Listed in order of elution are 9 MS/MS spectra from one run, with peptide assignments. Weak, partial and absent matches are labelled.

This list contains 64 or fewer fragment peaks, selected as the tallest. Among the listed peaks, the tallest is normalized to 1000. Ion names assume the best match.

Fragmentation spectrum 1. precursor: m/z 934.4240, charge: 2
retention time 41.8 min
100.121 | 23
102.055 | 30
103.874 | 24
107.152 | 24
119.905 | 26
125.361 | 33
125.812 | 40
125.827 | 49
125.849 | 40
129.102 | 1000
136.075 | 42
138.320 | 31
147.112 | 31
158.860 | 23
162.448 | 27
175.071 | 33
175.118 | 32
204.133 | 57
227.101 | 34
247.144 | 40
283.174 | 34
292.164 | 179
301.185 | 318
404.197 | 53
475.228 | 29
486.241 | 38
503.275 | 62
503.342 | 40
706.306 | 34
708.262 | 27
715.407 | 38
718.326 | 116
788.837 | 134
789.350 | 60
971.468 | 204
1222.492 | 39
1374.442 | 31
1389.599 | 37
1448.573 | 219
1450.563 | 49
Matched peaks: imm E (102.055), y1-H2O (129.102), imm Y (136.075), y1 (147.112), y2 (204.133), y3-H2O (283.174), b2 (292.164), y3 (301.185), y4 (404.197), y6 (718.326), y13++ (788.837), y10 (1222.492), y12 (1448.573)
Putative IDs: {"YKKPEC(pam)QSDWQCPGK": "70%", "none of these": "30%"}

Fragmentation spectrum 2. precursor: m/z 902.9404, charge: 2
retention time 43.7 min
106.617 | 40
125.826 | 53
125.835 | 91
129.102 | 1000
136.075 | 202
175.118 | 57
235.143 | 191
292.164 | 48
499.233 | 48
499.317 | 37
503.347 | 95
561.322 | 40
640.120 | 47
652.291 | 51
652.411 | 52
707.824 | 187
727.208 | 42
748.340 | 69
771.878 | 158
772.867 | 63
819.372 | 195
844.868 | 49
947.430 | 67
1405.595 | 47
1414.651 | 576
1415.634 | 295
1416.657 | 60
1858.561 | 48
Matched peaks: imm Y (136.075), y1 (175.118), a2 (235.143), int YK (292.164), y13++ (707.824), y14++ (771.878), y7 (819.372), y8 (947.430), y13 (1414.651)
Putative IDs: {"VYKPCGPIQPATC(pam)NSR": "35%", "none of these": "65%"}

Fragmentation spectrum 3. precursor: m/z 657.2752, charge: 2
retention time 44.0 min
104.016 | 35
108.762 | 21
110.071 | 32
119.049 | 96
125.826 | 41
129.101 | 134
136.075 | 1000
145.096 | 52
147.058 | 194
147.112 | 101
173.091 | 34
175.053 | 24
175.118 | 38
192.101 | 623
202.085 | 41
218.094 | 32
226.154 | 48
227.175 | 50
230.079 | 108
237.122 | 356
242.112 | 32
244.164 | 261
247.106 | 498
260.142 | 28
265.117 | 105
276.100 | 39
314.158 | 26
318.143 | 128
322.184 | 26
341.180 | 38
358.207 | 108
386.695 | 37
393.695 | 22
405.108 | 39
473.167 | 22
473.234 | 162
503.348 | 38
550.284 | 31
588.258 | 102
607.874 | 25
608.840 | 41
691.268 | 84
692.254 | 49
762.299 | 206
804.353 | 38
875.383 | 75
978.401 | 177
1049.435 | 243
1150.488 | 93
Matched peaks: y1-H2O (129.101), imm Y (136.075), int TA-CO (145.096), int AC-CO (147.058), y1 (147.112), int TA (173.091), int AC (175.053), y2-H2O (226.154), a2 (237.122), y2 (244.164), b2-H2O (247.106), b2 (265.117), int TAC (276.100), b3-H2O (318.143), y3-NH3 (341.180), y3 (358.207), int C(pam)DD (405.108), y4 (473.234), y5 (588.258), y6 (762.299), y7 (875.383), y8 (978.401), y9 (1049.435), y10 (1150.488)
Putative IDs: {"YTACLC(pam)DDNPK": "70%", "none of these": "30%"}

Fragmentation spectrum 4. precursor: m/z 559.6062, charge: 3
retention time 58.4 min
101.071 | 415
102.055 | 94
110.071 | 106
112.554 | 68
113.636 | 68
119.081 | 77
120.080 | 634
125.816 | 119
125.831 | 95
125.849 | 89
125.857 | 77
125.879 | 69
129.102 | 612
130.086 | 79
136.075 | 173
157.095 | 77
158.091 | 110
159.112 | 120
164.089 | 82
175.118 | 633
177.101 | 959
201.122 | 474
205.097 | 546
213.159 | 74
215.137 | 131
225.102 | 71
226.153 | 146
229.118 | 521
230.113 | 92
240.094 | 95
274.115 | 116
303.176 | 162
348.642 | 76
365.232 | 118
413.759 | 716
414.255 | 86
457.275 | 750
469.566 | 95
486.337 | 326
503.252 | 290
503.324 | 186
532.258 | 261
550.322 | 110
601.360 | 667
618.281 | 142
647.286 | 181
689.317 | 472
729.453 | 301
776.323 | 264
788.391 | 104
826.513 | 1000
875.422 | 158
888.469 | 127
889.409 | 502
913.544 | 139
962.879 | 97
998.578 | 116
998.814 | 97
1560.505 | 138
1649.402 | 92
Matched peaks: a1 (101.071), imm E (102.055), y1-NH3 (158.091), y1 (175.118), y2 (303.176), y4 (503.252), y5 (618.281), y6 (689.317), y7 (788.391), y8 (875.422)
Putative IDs: {"QCQTLQVSVADAEQR at M+1": "99%"}

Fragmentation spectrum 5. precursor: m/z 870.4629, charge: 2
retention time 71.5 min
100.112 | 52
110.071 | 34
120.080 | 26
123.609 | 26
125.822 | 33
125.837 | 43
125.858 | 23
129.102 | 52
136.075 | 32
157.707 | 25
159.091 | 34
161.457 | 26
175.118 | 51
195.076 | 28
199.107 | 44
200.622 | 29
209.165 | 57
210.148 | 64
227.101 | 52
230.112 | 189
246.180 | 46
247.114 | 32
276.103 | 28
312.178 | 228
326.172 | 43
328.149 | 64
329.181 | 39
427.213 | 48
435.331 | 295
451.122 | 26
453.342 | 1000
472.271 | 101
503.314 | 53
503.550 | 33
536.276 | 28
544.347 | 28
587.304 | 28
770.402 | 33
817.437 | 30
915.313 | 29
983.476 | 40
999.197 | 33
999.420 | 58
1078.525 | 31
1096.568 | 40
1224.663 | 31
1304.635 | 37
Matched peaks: imm H (110.071), imm W (159.091), y1 (175.118), b2 (230.112), y2 (312.178), b3 (329.181), y8 (983.476), y9 (1096.568), y10 (1224.663)
Putative IDs: {"TQVWKLENSLLDHR at M+1": "99%"}

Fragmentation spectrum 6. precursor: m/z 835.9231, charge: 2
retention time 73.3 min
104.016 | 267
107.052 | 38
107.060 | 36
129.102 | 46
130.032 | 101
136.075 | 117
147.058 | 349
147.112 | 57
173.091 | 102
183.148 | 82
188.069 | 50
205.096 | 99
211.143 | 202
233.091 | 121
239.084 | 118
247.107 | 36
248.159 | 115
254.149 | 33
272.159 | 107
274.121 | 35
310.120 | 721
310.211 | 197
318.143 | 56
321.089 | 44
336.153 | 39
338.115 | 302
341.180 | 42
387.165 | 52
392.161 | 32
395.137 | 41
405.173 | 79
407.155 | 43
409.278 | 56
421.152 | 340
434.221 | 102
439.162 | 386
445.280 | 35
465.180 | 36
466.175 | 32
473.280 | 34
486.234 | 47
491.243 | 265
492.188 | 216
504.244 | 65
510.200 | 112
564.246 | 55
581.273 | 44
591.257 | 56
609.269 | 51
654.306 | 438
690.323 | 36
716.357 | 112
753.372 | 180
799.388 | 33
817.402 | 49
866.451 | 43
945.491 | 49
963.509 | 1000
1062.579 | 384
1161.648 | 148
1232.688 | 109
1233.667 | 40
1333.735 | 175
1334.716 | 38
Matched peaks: y1-H2O (129.102), imm Y (136.075), a1 (147.058), y1 (147.112), int TA (173.091), int PL-CO (183.148), int PL (211.143), y2 (248.159), int TAV-H2O (254.149), int TAV (272.159), a2 (310.120), int VPL (310.211), int YTA-H2O (318.143), int YTA (336.153), b2 (338.115), int YGGE (407.155), int VVPL (409.278), b3-H2O (421.152), y4 (434.221), b3 (439.162), y5 (491.243), b4-H2O (492.188), b4 (510.200), a5 (581.273), b5-H2O (591.257), b5 (609.269), y6 (654.306), b6-H2O (690.323), y7 (753.372), y8 (866.451), y9-H2O (945.491), y9 (963.509), y10 (1062.579), y11 (1161.648), y12 (1232.688), y13 (1333.735)
Putative IDs: {"C(pam)YTAVVPLVYGGETK": "70%", "none of these": "30%"}

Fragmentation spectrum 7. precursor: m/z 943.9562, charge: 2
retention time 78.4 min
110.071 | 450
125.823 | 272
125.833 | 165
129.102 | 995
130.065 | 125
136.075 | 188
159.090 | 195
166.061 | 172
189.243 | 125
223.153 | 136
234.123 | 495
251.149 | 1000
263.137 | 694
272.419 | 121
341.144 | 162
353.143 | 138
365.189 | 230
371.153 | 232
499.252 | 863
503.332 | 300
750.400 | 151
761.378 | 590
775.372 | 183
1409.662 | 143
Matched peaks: imm H (110.071), imm W (159.090), a2 (223.153), b2 (251.149), y2 (263.137), b3 (365.189), int PEGS (371.153), y7 (761.378), b7-H2O (775.372), b12 (1409.662)
Putative IDs: {"LHNLNSNWFPEGSKPF": "90%"}

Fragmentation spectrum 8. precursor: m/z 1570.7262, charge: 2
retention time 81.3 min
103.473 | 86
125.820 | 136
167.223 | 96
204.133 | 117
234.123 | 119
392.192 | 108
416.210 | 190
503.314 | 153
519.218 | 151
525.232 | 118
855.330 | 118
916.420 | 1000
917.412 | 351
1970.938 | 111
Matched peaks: y2 (204.133), a2 (234.123), y4 (416.210), y5 (519.218), int PPSQD (525.232), y9 (916.420)
Putative IDs: {"NFPPSQDASGDLYTTSSQLTLPATQCPDGK at M+1": "60%", "none of these": "40%"}

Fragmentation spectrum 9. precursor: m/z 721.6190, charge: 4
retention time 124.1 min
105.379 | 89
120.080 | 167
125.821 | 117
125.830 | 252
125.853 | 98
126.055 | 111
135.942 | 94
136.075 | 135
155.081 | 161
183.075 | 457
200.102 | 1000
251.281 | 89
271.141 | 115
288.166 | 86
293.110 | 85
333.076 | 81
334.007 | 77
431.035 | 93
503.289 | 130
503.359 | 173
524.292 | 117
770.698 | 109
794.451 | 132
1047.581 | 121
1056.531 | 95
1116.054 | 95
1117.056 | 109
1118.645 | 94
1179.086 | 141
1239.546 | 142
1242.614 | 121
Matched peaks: b2-NH3 (183.075), b2 (200.102), int QAA (271.141), b10 (1056.531), y25++ (1242.614)
Putative IDs: {"AQQAATWLSVQQTSHKALGPAGGAAMSSK at M+1": "60%", "none of these": "40%"}

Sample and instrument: Organisms in this study: Mycobacterium tuberculosis and Homo sapiens. Proteomic survey of sputum and blood plasma from people with active tuberculosis, latent tuberculosis and healthy individuals, aiming to find biomarkers that distinguish infection outcomes. Sample details: extract: FASP tryptic digest. The protease here was trypsin. Which instrument and fragmentation? Q Exactive and HCD.